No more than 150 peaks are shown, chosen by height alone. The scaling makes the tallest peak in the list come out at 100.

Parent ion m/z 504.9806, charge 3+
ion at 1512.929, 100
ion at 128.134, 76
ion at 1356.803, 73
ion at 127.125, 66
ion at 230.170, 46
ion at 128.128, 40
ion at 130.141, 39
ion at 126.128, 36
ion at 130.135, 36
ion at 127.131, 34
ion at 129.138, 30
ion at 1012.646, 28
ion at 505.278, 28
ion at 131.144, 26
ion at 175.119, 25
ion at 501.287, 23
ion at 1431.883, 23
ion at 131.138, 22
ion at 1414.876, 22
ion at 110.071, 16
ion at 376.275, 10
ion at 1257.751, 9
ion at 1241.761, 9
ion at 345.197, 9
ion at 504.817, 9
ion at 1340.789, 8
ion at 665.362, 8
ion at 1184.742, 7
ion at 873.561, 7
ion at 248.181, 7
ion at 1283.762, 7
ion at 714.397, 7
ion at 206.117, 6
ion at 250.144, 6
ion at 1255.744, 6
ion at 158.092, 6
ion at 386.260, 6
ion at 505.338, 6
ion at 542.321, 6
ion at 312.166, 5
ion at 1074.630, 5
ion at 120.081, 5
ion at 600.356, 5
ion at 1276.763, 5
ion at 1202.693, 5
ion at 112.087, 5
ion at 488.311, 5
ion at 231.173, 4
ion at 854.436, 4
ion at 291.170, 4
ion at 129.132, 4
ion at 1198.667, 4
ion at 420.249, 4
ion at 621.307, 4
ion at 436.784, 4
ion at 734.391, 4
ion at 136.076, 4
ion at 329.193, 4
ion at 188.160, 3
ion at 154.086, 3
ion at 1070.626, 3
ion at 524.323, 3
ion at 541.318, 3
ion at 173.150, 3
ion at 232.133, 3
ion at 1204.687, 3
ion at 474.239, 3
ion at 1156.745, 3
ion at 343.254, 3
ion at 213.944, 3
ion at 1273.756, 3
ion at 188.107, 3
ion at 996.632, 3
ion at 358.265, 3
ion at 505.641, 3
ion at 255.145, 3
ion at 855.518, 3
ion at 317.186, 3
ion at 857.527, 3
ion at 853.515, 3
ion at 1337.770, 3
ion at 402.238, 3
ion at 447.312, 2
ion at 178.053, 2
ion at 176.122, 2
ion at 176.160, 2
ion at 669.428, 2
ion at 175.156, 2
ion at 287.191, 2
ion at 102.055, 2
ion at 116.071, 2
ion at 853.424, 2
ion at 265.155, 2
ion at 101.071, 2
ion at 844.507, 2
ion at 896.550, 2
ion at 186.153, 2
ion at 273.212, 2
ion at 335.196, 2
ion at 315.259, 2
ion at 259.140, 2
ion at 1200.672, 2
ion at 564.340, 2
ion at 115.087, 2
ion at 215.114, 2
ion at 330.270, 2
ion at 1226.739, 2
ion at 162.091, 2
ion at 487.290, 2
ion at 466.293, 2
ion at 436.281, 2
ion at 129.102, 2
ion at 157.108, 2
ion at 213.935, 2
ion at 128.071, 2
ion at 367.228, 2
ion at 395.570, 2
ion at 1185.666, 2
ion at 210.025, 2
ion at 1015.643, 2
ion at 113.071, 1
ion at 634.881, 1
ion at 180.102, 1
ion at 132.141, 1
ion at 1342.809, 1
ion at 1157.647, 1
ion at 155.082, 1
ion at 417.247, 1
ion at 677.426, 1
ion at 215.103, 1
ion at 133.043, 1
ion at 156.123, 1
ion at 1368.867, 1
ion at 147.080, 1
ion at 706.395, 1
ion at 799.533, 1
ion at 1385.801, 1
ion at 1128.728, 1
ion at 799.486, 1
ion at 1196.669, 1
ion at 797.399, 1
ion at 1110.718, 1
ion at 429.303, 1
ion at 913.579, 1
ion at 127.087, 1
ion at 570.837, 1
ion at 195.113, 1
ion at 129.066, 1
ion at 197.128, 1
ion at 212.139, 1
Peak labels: 112.087 -> immonium R-17, 126.128 -> tag reporter, 127.125 -> tag reporter, 127.131 -> tag reporter, 128.128 -> tag reporter, 128.134 -> tag reporter, 129.132 -> tag reporter, 129.138 -> tag reporter, 130.135 -> tag reporter, 130.141 -> tag reporter, 131.138 -> tag reporter, 131.144 -> tag reporter, 132.141 -> tag reporter M+1, 157.108 -> y1-18, 158.092 -> y1-17, 175.119 -> y1, 176.122 -> y1 M+1, 230.170 -> cleaved tag, 231.173 -> cleaved tag M+1, 255.145 -> y2-17, 287.191 -> b1, 312.166 -> y3-17, 329.193 -> y3, 358.265 -> a2, 386.260 -> b2, 501.287 -> b3, 564.340 -> y8^2+, 600.356 -> b4, 669.428 -> y4-17, 714.397 -> b5, 799.533 -> y5, 896.550 -> y6-17, 913.579 -> y6, 1012.646 -> y7, 1156.745 -> a7, 1184.742 -> b7, 1226.739 -> y9, 1241.761 -> b8, 1512.929 -> parent
Candidate peptides:
1) [TMT6plex]-GVDVNLK[TMT6plex]GPR 99%
Chemical formula: C61[13C]8H119N17[15N]2O18; Calculated monoisotopic mass: 1511.9190 Da; Species: Homo sapiens; Precursor neutral mass: 1511.920 Da; Specificity: one end was not made by the enzyme; Order not fixed by the main ion series: L6-K7

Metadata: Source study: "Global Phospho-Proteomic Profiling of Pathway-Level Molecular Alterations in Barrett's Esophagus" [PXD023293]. In terms of species, the sample is from Homo sapiens. Sample conditions: material: esophageal biopsy; multiplexed: Barrett's esophagus, paired adjacent normal and non-Barrett's control biopsies. The proteins had been digested by trypsin. The instrument used was Q Exactive HF-X. Note that fragments of known charge are reported as if singly charged.